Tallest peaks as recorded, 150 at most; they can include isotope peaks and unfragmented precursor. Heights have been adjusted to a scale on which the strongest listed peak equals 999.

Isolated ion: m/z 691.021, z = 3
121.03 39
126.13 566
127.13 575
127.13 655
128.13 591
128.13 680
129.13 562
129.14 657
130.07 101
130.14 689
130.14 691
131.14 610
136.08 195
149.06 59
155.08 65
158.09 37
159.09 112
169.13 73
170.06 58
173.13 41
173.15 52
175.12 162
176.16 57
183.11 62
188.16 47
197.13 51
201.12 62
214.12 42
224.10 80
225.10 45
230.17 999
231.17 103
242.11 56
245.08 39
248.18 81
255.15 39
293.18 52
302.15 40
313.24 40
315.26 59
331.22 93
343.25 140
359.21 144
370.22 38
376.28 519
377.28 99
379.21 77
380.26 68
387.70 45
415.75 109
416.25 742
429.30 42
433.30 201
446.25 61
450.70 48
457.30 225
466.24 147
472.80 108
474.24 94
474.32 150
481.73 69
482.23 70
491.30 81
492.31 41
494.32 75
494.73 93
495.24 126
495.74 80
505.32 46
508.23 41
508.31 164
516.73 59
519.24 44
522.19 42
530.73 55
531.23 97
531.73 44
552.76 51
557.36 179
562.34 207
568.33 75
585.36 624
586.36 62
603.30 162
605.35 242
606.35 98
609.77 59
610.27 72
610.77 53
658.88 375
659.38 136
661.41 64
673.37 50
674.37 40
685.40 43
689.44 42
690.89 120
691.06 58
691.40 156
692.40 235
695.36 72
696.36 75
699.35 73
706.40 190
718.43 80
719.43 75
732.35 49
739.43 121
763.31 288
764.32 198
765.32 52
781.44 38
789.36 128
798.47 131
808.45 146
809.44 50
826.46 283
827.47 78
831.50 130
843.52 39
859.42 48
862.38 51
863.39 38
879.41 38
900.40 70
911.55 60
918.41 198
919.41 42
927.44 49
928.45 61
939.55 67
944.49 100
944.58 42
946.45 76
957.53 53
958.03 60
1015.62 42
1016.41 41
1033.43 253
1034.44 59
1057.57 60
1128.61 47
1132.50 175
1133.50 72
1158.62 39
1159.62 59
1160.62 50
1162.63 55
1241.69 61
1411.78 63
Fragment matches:
reporter ion	126.13
reporter ion	127.13
reporter ion	127.13
reporter ion	128.13
reporter ion	128.13
reporter ion	129.13
reporter ion	129.14
reporter ion	130.14
reporter ion	130.14
reporter ion	131.14
y1-NH3	158.09
y1	175.12
internal PGS-H2O	224.10
intact tag	230.17
intact tag isotope	231.17
internal PGS	242.11
y5²⁺	302.15
a1	315.26
b1	343.25
y3	379.21
a2	429.30
y8-H2O²⁺	450.70
b2	457.30
y4	466.24
a3	557.36
b3-NH3	568.33
b3	585.36
b3 isotope	586.36
y5	603.30
y6	732.35
b5	739.43
y7	789.36
a6	798.47
b6-H2O	808.45
b6-NH3	809.44
b6	826.46
b6 isotope	827.47
y8-H2O	900.40
a7	911.55
y8	918.41
y8 isotope	919.41
b7	939.55
y9-NH3	1016.41
y9	1033.43
y9 isotope	1034.44
y10	1132.50
y10 isotope	1133.50
Proposed peptide: (tmt)-LNQPGSIVDEGEHSFGR
Est. probability: 0.99
Formula: C86[13C]4H140N25[15N]O30 | Intensity explained: 55% | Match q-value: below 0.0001 | Protein: Rab11 family-interacting protein 2 (Rab11fip2, G3XA57) | Location: 283-299 | Measured neutral mass: 2070.041 Da | Order not shown by the fragments: P4-G5, F15-G16

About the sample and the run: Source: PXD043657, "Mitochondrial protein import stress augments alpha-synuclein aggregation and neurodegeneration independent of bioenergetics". Origin (species): Mus musculus. The sample: material: spinal cord, Triton X-100 insoluble fraction; extract: 0.5% Triton X-100 insoluble fraction. The digestion used trypsin. The data come from Orbitrap Fusion Lumos.